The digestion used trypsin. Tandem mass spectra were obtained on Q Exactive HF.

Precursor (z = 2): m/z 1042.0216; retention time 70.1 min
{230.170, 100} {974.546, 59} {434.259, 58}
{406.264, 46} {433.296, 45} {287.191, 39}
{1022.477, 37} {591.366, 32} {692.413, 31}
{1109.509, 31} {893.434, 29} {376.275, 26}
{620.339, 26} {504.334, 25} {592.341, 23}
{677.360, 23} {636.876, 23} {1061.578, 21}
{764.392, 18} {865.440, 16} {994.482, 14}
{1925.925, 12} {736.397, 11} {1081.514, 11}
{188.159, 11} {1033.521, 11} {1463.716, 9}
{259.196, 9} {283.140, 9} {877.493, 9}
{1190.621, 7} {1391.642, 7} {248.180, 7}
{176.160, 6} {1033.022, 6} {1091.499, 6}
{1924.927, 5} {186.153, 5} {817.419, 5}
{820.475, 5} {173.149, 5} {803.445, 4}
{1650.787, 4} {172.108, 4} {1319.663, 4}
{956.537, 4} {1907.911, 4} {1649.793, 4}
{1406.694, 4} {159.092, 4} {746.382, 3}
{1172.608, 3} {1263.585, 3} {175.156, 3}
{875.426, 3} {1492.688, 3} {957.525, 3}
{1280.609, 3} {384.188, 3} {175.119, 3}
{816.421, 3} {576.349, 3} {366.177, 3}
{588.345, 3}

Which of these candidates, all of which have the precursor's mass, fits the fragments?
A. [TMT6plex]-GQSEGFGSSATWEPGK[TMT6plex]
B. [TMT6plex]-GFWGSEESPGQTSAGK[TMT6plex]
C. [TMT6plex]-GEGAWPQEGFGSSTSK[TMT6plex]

Choose B, [TMT6plex]-GFWGSEESPGQTSAGK[TMT6plex]. Ion types: b and y; matched: 4 for A, 25 for B and 2 for C.

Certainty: near certain, 99%
Labelled peaks: 159.092 immonium W, 230.170 intact tag, 259.196 a1, 283.140 int(PGQ), 287.191 b1, 376.275 y1, 384.188 int(PGQT), 406.264 a2, 433.296 y2, 434.259 b2, 504.334 y3, 591.366 y4, 592.341 a3, 620.339 b3, 677.360 b4, 692.413 y5, 736.397 a5, 746.382 b5-H2O, 764.392 b5, 803.445 y6-NH3, 820.475 y6, 865.440 a6, 875.426 b6-H2O, 877.493 y7, 893.434 b6, 956.537 y8-H2O, 957.525 y8-NH3, 974.546 y8, 994.482 a7, 1022.477 b7, 1033.022 prec-H2O²⁺, 1033.521 prec-NH3²⁺, 1061.578 y9, 1081.514 a8, 1091.499 b8-H2O, 1109.509 b8, 1172.608 y10-H2O, 1190.621 y10, 1263.585 b10, 1319.663 y11, 1391.642 b11, 1406.694 y12, 1463.716 y13, 1492.688 b12, 1649.793 y14, 1650.787 y14+i